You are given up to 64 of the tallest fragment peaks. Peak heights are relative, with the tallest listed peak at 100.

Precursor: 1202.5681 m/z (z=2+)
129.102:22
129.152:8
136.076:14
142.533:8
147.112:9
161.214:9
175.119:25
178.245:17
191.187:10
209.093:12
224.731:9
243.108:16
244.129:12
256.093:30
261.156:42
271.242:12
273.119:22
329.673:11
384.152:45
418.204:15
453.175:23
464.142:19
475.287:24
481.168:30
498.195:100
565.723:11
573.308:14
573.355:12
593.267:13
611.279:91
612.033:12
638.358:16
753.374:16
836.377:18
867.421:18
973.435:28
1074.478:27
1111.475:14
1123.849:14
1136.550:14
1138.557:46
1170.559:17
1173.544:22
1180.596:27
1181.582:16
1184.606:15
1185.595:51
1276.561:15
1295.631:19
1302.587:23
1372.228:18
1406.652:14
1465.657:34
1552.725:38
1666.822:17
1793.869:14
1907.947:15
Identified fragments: b4 at 498.20 | b5 at 611.28 | b3 at 384.15 | y2 at 261.16 | y13 at 1552.73 | b2 at 256.09 | b4-NH3 at 481.17 | y10 at 1180.60 | y4 at 475.29 | y1-H2O at 129.10 | y11 at 1295.63 | y7 at 867.42 | int. NQ at 243.11 | y6 at 753.37 | y5 at 638.36 | y12-NH3 at 1406.65 | Y immonium at 136.08 | y15 at 1793.87 | b5-H2O at 593.27 | y2-NH3 at 244.13 | y1 at 147.11
Possible peptides: {"(+26)-DNQNIQIEQDGQKNDYTLNK": "good, 85%"}
Mods: an acetaldehyde adduct on the N-terminus; Monoisotopic mass: 2403.1302 Da; Explained intensity: 49%; Backbone bonds with an ion: 13 of 19; Precursor neutral mass: 2403.122 Da; Residues whose order the peaks leave open: D1-N2, Q6-I7, E8-Q9, G11-K13, T17-L18

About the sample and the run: In terms of species, the sample is from Prevotella intermedia ATCC 25611 = DSM 20706. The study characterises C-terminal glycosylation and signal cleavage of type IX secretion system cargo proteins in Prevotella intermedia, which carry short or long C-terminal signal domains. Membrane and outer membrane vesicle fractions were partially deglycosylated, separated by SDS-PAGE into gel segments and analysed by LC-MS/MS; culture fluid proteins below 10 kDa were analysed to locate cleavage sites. The sample: strain: ATCC 25611; medium: brain-heart infusion and tryptic soy broth with hemin, vitamin K and cysteine; time: 24 h growth. Peptides were produced with trypsin as the protease. Instrument = Orbitrap Fusion Lumos.